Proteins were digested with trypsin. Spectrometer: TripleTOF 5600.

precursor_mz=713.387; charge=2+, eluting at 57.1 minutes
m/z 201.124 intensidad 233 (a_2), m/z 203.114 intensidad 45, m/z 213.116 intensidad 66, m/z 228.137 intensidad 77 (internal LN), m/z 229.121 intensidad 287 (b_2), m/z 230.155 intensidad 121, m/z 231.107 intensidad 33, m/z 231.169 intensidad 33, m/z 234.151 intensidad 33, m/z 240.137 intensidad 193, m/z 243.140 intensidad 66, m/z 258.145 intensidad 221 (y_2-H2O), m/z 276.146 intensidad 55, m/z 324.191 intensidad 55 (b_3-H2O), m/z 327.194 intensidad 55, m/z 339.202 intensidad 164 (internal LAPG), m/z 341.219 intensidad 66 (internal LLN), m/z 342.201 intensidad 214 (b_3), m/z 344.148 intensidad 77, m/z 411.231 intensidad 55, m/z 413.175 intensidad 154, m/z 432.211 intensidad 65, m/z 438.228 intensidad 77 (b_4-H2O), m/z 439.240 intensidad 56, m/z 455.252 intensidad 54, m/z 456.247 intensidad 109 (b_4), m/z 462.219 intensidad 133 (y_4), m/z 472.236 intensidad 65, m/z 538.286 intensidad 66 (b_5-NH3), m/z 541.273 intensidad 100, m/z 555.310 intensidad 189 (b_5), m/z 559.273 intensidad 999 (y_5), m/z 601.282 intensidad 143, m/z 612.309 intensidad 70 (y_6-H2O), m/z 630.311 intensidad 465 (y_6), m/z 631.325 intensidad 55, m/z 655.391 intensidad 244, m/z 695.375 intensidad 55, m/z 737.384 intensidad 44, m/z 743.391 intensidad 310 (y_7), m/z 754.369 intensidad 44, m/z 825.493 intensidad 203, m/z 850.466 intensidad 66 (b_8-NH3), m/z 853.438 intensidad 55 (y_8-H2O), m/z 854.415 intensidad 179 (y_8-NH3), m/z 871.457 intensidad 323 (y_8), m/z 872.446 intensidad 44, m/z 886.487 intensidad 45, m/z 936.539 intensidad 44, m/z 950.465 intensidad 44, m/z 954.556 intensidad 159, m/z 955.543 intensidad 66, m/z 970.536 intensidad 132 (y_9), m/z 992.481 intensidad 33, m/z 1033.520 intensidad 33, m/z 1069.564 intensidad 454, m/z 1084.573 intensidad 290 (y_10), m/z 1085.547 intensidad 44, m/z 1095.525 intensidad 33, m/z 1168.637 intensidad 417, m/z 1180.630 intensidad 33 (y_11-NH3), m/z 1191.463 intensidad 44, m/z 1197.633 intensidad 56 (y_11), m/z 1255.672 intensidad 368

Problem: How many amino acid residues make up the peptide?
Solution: 13 residues long.

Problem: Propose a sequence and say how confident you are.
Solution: DLLNVQLAPGEEK
Estimated confidence: very strong, 99%
Other candidates: none in contention

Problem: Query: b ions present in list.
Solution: b2, b3, b4 and b5.

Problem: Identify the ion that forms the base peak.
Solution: It is y_5 at m/z 559.273: the last 5 residues (PGEEK), charge 1+.